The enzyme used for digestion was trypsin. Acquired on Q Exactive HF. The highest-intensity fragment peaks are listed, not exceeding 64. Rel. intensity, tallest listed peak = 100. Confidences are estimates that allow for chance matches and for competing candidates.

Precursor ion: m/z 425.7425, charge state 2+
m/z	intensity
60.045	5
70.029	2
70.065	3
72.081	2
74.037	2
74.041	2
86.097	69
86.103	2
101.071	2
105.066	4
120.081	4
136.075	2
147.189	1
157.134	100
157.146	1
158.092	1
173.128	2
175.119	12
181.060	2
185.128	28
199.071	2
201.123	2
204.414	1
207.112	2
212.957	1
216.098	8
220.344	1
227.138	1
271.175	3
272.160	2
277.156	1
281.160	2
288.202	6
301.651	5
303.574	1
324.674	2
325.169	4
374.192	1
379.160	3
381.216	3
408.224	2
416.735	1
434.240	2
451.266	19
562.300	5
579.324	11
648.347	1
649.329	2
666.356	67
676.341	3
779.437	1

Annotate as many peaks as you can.
60.045 (imm S), 86.097 (imm L/I), 101.071 (imm Q), 136.075 (imm Y), 157.134 (a2), 158.092 (y1-NH3), 173.128 (int. LS-CO), 175.119 (y1), 185.128 (b2), 201.123 (int. LS), 216.098 (int. SQ), 271.175 (y2-NH3), 272.160 (b3), 277.156 (int. YL), 288.202 (y2), 324.674 (y5-H2O^2), 325.169 (y5-NH3^2), 379.160 (int. SQY), 381.216 (y6-H2O^2), 416.735 (prec-H2O^2), 434.240 (y3-NH3), 451.266 (y3), 562.300 (y4-NH3), 579.324 (y4), 648.347 (y5-H2O), 649.329 (y5-NH3), 666.356 (y5), 779.437 (y6)

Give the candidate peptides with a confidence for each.
1. ALSQYLR	very strong, 99%

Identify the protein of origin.
Peroxisomal membrane protein 2 (PXMP2, Q2KIY1), residues 21 to 27.

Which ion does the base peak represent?
m/z 157.134 is labelled a2, which refers to the first 2 residues (AL), charge 1+, minus CO.